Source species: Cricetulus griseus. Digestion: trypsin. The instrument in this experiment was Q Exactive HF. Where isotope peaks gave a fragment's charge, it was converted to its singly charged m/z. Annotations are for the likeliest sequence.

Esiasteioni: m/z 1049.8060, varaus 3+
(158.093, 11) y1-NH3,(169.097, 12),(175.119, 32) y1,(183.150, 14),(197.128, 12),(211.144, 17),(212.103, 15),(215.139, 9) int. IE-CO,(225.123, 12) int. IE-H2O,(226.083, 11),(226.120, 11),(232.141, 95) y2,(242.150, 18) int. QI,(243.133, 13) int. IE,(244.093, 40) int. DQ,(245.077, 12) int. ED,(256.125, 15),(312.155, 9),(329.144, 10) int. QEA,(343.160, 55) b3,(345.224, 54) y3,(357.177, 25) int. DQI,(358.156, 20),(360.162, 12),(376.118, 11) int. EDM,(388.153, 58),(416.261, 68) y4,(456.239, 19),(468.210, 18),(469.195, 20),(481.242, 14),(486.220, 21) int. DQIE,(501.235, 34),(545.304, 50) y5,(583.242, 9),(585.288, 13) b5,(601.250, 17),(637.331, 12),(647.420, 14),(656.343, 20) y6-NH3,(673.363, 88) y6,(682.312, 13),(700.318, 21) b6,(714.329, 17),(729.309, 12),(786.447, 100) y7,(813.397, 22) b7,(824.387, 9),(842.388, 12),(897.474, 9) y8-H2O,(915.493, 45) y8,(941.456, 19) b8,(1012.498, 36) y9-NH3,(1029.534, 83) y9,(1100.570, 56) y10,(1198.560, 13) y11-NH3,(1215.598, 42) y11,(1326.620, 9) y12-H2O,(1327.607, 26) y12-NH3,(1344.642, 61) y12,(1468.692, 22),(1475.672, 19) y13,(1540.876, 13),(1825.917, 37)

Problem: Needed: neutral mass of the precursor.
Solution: M = (m/z − 1.00728) × 3 = 3146.396 Da.

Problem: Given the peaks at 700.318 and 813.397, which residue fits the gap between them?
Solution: Measured gap 113.079 versus residue mass 113.084: a match to leucine or isoleucine (L/I).

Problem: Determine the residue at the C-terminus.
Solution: Arginine, R.

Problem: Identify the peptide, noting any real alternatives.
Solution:
#1 VDQIEDLQDQLEDMMEDANEIQEALGR (0.99)

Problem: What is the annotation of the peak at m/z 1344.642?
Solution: The peak at m/z 1344.642 is assigned to y12, which represents the last 12 residues (EDANEIQEALGR), charge 1+.

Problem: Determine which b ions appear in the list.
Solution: b3, b5, b6, b7 and b8.

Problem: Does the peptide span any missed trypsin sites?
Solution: No, none.